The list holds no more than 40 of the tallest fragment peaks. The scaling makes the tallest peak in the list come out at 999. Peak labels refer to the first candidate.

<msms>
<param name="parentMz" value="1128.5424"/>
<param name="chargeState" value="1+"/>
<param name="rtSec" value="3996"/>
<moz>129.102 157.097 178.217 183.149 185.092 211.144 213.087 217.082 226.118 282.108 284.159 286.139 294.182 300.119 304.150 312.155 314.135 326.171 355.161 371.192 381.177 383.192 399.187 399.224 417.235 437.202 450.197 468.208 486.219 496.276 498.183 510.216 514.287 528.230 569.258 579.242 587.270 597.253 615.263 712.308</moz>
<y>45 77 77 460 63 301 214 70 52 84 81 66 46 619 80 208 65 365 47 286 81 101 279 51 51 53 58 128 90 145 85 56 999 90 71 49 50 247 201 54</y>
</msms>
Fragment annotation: 304.150: y3; 417.235: y4; 514.287: y5; 185.092: b2; 300.119: b3; 399.187: b4; 486.219: b5; 615.263: b6; 712.308: b7; 286.139: y3-H2O; 399.224: y4-H2O; 496.276: y5-H2O; 468.208: b5-H2O; 597.253: b6-H2O; 157.097: a2; 371.192: a4; 587.270: a6; 183.149: int PI-CO; 211.144: int PI; 213.087: int PD; 217.082: int SE; 312.155: int PDV; 314.135: int SEP; 326.171: int PID; 383.192: int PIDG; 528.230: int PDVSE
Best hit: SPDVSEPIDGL, very high
Mods: none; Chemical formula: C48H77N11O20; Intensity explained: 86%; Backbone bonds with an ion: 7 of 10; Protein's organism: Homo sapiens; Measured neutral mass: 1127.535 Da; Stretches of unproven order: S1-P2, D9-L11

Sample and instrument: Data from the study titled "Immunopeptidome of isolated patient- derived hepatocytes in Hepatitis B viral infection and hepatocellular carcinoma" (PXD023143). Sample organism: Homo sapiens. Recorded for this sample: extract: HLA-I bound peptides (immunoprecipitation). No digest: the peptides were measured without adding a protease. Instrument: Orbitrap Fusion Lumos (fragmentation by HCD).